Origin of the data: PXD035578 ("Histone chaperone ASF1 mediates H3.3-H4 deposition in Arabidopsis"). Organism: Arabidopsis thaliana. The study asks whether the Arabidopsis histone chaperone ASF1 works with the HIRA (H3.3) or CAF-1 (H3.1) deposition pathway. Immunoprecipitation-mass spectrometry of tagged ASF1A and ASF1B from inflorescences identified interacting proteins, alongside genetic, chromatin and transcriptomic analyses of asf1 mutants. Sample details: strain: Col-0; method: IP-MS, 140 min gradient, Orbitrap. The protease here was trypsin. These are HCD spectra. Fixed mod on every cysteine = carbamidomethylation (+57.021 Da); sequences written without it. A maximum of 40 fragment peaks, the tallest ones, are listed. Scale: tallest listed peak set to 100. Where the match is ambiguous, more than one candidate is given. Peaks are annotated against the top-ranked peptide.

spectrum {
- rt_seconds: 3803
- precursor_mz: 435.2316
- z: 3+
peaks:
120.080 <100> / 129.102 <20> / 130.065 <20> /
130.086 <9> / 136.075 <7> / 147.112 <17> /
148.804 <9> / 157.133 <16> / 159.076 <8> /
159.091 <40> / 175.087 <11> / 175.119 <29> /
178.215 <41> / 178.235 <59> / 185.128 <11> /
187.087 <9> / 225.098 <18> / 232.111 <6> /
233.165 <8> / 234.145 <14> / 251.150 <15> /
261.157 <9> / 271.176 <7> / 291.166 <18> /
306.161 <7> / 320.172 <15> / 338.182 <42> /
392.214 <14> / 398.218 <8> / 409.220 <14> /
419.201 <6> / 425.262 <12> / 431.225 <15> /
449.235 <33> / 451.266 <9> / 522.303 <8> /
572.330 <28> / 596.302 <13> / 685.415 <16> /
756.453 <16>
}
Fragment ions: 147.112: y1; 234.145: y2; 291.166: y3; 392.214: y4; 449.235: y5; 596.302: y6; 338.182: b3; 451.266: b4; 522.303: b5; 129.102: y1-H2O; 130.086: y1-NH3; 431.225: y5-H2O; 320.172: b3-H2O; 157.133: int. LA-CO; 159.076: int. GT; 185.128: int. LA; 225.098: int. SH; 251.150: int. HL; 409.220: int. SHLA; 120.080: immonium F; 159.091: immonium W
Assignment: ISHLAWFGTGSK, 0.99
Modifications: none; Molecular formula: C61H90N16O16; Precursor error: +0.7 ppm; Backbone bonds with an ion: 9 of 11; Measured neutral mass: 1302.673 Da